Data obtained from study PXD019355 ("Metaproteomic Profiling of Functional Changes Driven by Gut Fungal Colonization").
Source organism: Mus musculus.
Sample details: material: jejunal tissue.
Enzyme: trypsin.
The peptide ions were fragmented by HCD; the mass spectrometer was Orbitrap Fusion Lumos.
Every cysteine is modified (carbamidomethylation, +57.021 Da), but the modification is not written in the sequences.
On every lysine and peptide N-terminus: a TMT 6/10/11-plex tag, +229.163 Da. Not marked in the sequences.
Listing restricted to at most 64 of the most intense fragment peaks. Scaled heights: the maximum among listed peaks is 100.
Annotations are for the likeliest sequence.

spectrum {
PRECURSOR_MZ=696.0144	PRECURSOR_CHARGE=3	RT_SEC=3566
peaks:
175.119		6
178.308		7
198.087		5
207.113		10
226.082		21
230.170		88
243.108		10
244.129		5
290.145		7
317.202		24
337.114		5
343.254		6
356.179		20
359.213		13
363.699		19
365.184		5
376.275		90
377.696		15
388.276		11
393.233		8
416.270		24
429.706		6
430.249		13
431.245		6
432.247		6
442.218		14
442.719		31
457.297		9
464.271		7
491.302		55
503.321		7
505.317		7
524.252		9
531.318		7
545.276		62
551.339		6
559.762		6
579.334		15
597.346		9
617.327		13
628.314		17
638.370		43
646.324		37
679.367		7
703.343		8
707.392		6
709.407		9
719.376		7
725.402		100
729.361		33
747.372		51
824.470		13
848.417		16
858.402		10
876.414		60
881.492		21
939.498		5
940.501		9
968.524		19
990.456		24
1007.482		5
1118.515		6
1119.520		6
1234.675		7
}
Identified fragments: y1+ +K = 376.275, y2+ +D = 491.302, y3+ +F = 638.370, y4+ +S = 725.402, y5+ +V = 824.470, y6+ +G = 881.492, y7+ +S = 968.524, b1+ +E = 359.213, b2+ +A = 430.249, b3+ +D = 545.276, b4+ +T = 646.324, b5+ +T = 747.372, b6+ +E = 876.414, b7+ +N = 990.456, b8+ +Q = 1118.515, y4-H2O+ = 707.392, y6-H2O++ = 432.247, b4-H2O+ = 628.314, b5-H2O+ = 729.361, b6-H2O+ = 858.402, a5+ = 719.376, a6+ = 848.417, int NQ = 243.108, int SGV = 244.129, whole tag = 230.170, b8+ isotope = 1119.520
Candidates, best first:
1. EADTTENQSGVSFDK (firm)
Molecular formula: C82[13C]8H142N20[15N]2O34 | Calculated monoisotopic mass: 2085.0268 Da | Mass error: -2.6 ppm | Intensity explained: 67% | Protein match: Sodium/potassium-transporting ATPase subunit alpha-1 (Atp1a1, Q8VDN2) | Position in protein: 399-413 | Taxon: Mus musculus | Precursor neutral mass: 2085.021 Da | Specificity: one end was not made by the enzyme